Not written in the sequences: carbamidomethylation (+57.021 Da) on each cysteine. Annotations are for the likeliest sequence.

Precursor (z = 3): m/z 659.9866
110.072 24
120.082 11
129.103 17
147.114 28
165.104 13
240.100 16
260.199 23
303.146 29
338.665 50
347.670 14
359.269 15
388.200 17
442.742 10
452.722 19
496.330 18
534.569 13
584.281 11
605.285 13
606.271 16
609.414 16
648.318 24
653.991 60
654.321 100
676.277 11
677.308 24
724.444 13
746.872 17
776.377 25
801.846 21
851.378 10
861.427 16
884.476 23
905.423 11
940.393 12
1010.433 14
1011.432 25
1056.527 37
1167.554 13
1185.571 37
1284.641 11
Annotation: 147.114 is y1 +K; 260.199 is y2 +L; 359.269 is y3 +V; 496.330 is y4 +H; 609.414 is y5 +I; 724.444 is y6 +D; 884.476 is y7 +C; 442.742 is y7++; 1056.527 is y9 +GD; 1185.571 is y10 +E; 1284.641 is y11 +V; 746.872 is y13++ +HA; 861.427 is y15++ +TQ; 347.670 is b6++; 129.103 is y1-H2O; 1167.554 is y10-H2O; 584.281 is y10-H2O++; 240.100 is b2-NH3; 605.285 is b5-H2O; 606.271 is b5-NH3; 303.146 is b5-H2O++; 677.308 is b6-NH3; 338.665 is b6-H2O++; 776.377 is b7-NH3; 388.200 is b7-H2O++; 905.423 is b8-NH3; 452.722 is b8-H2O++; 676.277 is b12-H2O++; 801.846 is b14-NH3++; 851.378 is b15-NH3++; 653.991 is precursor-H2O+++; 654.321 is precursor-NH3+++; 110.072 is imm. H
Best hit: QQTQHAVEGDCDIHVLK
Reliability: 99%
PTMs: only the fixed ones; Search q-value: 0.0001; Source protein: Alpha-2-HS-glycoprotein (AHSG, P12763); Organism: Bos taurus

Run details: Material from Homo sapiens was analysed. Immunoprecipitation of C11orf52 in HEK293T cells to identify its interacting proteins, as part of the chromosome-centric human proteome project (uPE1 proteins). The proteins had been digested by trypsin. Source instrument: Orbitrap Fusion Lumos.